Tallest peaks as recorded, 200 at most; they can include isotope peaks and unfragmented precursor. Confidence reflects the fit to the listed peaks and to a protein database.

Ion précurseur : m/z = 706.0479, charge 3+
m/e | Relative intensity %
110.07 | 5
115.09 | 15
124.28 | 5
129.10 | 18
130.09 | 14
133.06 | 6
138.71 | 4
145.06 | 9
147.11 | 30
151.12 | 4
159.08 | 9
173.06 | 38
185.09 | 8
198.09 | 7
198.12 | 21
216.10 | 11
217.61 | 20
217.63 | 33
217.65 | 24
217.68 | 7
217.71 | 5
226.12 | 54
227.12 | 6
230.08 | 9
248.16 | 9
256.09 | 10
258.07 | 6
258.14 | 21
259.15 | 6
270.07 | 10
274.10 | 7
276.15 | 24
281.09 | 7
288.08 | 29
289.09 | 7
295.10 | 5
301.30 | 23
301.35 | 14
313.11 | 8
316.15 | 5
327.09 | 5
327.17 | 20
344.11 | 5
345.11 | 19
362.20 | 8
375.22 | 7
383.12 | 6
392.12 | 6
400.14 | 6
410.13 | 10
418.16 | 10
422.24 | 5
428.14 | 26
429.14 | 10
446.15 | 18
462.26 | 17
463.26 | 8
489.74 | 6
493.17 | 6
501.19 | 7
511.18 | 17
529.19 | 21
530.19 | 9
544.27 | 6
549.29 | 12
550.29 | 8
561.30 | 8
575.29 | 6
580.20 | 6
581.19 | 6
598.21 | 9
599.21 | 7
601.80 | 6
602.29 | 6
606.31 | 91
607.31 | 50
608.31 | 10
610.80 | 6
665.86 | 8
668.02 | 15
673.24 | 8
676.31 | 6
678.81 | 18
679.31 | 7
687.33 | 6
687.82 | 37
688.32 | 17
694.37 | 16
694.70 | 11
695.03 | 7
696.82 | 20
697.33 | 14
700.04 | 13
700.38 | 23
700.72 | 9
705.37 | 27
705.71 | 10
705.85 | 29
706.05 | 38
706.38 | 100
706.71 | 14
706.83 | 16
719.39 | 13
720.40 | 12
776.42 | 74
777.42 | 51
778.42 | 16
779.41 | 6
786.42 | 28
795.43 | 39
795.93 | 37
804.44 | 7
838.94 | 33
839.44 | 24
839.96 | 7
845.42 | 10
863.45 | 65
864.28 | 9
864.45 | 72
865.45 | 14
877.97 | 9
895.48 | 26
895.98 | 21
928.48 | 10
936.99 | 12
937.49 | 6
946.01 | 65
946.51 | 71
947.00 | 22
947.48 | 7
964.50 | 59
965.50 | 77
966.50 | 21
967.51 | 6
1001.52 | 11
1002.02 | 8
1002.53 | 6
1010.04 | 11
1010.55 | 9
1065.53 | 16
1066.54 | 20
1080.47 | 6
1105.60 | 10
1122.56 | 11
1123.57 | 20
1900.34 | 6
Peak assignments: 147.11 [y1]; 248.16 [y2]; 362.20 [y3]; 561.30 [y6]; 786.42 [y8]; 928.48 [y10]; 795.43 [y16++]; 838.94 [y17++]; 895.48 [y18++]; 946.01 [y19++]; 1010.04 [y20++]; 226.12 [b2]; 327.17 [b3]; 665.86 [b13++]; 877.97 [b18++]; 129.10 [y1-H2O]; 130.09 [y1-NH3]; 544.27 [y6-NH3]; 1001.52 [y20-NH3++]; 422.24 [b4-H2O]; 198.12 [a2]; 700.04 [parent-H2O+++]; 700.38 [parent-NH3+++]; 549.29 [internal PSHRA]; 110.07 [H immonium]; 227.12 [b2 13C]; 550.29 [internal PSHRA 13C]; 700.72 [parent-NH3+++ 13C]; 795.93 [y16++ 13C]; 839.44 [y17++ 13C]; 895.98 [y18++ 13C]; 946.51 [y19++ 13C]; 947.00 [y19++ 13C2]; 1002.02 [y20-NH3++ 13C]; 1002.53 [y20-NH3++ 13C2]; 1010.55 [y20++ 13C]
Shortlist:
* PQTLSPSHRAIAAPQAGANTK, probability 99%
Elemental formula: C90H150N30O29; Calculated mass: 2115.1185 Da; Precursor mass error: +1.6 ppm; From protein: Zinc finger C2HC domain-containing protein 1A (Zc2hc1a, Q8BJH1); Stretches of unproven order: P6-I11, P14-Q15, A16-A18

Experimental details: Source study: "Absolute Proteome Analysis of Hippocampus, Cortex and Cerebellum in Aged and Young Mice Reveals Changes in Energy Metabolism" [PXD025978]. In terms of species, the sample is from Mus musculus. Experimental condition: strain: C57BL/10J; extract: SDS lysate, MED FASP LysC and trypsin digest. Enzymatic digestion was performed using trypsin. Recorded with HCD fragmentation (instrument: Q Exactive HF).